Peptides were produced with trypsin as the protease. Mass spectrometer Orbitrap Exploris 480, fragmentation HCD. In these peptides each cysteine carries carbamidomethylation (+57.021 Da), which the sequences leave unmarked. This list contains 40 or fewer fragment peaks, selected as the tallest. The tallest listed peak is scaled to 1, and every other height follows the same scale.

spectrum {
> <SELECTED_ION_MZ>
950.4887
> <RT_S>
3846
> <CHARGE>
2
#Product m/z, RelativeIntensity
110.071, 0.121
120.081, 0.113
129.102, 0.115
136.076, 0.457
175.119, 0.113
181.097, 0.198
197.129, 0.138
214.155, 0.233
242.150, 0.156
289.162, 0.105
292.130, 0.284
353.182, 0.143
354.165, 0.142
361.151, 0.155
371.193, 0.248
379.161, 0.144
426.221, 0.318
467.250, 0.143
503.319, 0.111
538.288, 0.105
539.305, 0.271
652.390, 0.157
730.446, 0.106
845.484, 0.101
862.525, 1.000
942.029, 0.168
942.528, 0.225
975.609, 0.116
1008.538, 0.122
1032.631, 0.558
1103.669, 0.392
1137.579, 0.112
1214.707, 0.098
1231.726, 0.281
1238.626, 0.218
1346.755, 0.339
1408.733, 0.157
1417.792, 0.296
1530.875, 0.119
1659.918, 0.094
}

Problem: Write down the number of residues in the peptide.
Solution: The peptide has 18 residues.

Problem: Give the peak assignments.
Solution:
  503.319 y5
  730.446 y8 +AGV
  1008.538 y10 +YD
  1137.579 y11 +E
  1238.626 y12 +T
  1408.733 y14 +GL
  292.130 b2 +YQ
  379.161 b3 +S
  129.102 y1-H2O
  361.151 b3-H2O
  136.076 imm. Y

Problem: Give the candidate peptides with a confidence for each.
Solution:
1) YQSLGLTEYDAGVLTAAK - 0.99

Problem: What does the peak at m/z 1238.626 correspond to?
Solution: The ion at m/z 1238.626 is y12, corresponding to the last 12 residues (TEYDAGVLTAAK), charge 1+.

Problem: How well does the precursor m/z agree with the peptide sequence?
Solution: Computed m/z 950.4886, giving +0.2 ppm error.